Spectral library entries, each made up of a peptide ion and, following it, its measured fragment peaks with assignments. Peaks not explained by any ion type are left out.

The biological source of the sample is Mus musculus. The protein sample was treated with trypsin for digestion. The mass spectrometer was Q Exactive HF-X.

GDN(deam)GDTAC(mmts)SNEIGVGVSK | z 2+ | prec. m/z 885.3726
(129.103 19.3) "y1-H2O",(130.087 7.1) "y1-NH3",(145.061 25.8) "a2",(147.113 15.2) "y1",(173.056 18.1) "b2",(199.072 12.5) "internal DT-H2O",
(216.135 19.9) "y2-H2O",(217.083 8.5) "internal DT",(234.146 79.2) "y2",(270.073 7.3) "b3-H2O",(288.083 42.0) "b3",(288.121 7.1) "internal DTA",
(333.214 7.8) "y3",(372.226 7.1) "y4-H2O",(389.131 11.9) "internal N(deam)GDT",(390.236 89.1) "y4",(403.111 7.5) "internal DN(deam)GD",(442.121 13.7) "b5-H2O",
(489.305 18.8) "y5",(543.168 7.5) "b6-H2O",(546.326 100.0) "y6",(561.180 8.4) "b6",(614.206 7.4) "b7-H2O",(632.216 7.1) "b7",
(659.411 34.6) "y7",(788.450 10.1) "y8",(902.494 18.3) "y9",(989.528 37.8) "y10",(1138.523 82.4) "y11",(1209.560 44.3) "y12",
(1310.605 13.9) "y13"
Reliability: 0.98